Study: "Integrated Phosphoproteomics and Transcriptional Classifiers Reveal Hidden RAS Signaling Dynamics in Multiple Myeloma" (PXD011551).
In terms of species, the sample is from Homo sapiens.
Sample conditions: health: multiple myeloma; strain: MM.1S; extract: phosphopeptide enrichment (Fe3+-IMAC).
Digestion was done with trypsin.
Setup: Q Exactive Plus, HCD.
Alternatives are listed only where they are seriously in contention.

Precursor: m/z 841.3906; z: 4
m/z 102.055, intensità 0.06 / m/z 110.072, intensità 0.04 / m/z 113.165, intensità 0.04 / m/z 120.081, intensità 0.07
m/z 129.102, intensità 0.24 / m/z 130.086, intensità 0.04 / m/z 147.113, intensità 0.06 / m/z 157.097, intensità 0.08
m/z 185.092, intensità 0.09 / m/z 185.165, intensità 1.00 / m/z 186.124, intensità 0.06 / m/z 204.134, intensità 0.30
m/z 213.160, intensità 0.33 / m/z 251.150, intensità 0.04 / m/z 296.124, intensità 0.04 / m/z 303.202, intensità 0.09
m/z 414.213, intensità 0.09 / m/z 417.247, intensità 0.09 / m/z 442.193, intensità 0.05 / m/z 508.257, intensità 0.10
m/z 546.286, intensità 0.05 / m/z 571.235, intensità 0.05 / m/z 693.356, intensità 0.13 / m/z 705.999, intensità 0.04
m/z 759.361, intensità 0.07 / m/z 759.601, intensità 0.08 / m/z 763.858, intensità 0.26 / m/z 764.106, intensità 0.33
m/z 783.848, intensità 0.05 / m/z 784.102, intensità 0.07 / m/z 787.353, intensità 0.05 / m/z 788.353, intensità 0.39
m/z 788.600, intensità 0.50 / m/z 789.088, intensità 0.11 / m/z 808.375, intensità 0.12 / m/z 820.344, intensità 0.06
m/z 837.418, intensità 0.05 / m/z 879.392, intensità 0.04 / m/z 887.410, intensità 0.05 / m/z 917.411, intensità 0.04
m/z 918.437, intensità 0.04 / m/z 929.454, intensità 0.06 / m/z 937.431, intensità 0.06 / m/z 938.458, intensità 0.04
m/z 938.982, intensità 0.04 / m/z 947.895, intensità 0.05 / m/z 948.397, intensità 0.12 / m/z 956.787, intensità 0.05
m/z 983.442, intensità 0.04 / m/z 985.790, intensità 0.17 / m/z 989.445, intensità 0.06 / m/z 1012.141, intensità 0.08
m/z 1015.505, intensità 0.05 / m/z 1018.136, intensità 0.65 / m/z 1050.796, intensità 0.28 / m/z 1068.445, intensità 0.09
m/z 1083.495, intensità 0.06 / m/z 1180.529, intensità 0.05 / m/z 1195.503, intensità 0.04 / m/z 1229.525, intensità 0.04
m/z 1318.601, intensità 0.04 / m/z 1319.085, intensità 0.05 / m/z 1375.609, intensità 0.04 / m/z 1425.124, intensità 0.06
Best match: VLPSEQESTKKPYRIES(ph)DEEEDFENVGK (moderate); else VLPSEQESTKKPY(ph)RIESDEEEDFENVGK (very weak)
Precursor neutral mass: 3361.533 Da
Explained peaks under the best match: 102.055 (imm(E)) | 120.081 (imm(F)) | 129.102 (y1-H2O) | 130.086 (y1-NH3) | 147.113 (y1) | 185.165 (a2) | 186.124 (y2-H2O) | 204.134 (y2) | 213.160 (b2) | 303.202 (y3) | 417.247 (y4) | 442.193 (internal PSEQ) | 546.286 (y5) | 571.235 (internal PSEQE) | 693.356 (y6) | 788.353 (y26^4) | 788.600 (y26^4 isotope) | 808.375 (y7) | 937.431 (y8) | 989.445 (y24^3) | 1050.796 (y26^3) | 1068.445 (y17^2) | 1083.495 (y18-H3PO4^2) | 1195.503 (y10)